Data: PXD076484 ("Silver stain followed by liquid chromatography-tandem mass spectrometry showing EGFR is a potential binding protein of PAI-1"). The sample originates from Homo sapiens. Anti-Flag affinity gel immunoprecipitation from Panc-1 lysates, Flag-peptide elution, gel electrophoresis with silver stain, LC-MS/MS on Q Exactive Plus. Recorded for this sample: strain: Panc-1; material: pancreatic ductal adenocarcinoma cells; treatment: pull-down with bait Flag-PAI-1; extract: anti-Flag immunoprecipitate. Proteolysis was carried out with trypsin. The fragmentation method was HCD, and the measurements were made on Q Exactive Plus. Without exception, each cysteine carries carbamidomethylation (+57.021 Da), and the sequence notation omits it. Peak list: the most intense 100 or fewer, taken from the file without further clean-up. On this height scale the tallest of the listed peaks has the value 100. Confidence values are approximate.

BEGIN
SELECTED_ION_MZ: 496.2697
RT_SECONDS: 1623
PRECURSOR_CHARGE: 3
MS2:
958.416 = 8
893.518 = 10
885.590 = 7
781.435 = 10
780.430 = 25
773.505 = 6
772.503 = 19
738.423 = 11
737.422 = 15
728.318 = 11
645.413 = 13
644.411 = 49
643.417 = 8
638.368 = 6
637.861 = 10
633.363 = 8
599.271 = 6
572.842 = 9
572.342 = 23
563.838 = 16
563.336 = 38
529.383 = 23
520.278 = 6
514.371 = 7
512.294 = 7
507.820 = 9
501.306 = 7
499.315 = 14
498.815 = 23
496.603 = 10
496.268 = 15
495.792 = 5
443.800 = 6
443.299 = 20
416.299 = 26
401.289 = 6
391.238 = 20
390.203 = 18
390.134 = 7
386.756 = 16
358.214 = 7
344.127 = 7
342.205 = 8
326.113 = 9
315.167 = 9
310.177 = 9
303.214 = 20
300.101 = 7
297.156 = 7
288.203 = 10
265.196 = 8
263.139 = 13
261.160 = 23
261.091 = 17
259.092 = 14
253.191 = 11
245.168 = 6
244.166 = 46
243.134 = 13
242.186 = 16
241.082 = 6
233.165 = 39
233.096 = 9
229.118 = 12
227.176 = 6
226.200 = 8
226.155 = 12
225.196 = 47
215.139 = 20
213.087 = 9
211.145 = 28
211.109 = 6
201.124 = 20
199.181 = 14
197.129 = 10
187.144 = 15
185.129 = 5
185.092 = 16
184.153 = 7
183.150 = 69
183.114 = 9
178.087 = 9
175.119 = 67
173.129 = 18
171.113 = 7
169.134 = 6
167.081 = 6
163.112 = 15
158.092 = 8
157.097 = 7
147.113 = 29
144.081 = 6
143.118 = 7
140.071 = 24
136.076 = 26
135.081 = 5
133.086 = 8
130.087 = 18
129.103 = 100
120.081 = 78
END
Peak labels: 158.092 = y1-NH3 | 175.119 = y1 | 185.092 = a2 | 213.087 = b2 | 265.196 = y4^2 | 303.214 = y2 | 342.205 = DLL internal | 344.127 = b3 | 386.756 = y6^2 | 390.134 = MEE internal | 416.299 = y3 | 443.299 = y7^2 | 443.800 = y7^2 isotope | 496.268 = prec^3 | 496.603 = prec^3 isotope | 498.815 = y8-H2O^2 | 499.315 = y8-H2O^2 isotope | 507.820 = y8^2 | 529.383 = y4 | 563.336 = y9-H2O^2 | 563.838 = y9-H2O^2 isotope | 572.342 = y9^2 | 572.842 = y9^2 isotope | 637.861 = y10^2 | 638.368 = y10^2 isotope | 644.411 = y5 | 645.413 = y5 isotope | 772.503 = y6 | 773.505 = y6 isotope | 885.590 = y7 | 958.416 = b8
Likeliest peptide: (-17.03)-QTMEELKDLLKR (prob. 99%)
Modified residues: cyclisation to pyroglutamate on the N-terminus
Elemental formula: C64H111N17O21S
Theoretical neutral mass: 1485.7861 Da
Explained intensity: 32%
Organism: Homo sapiens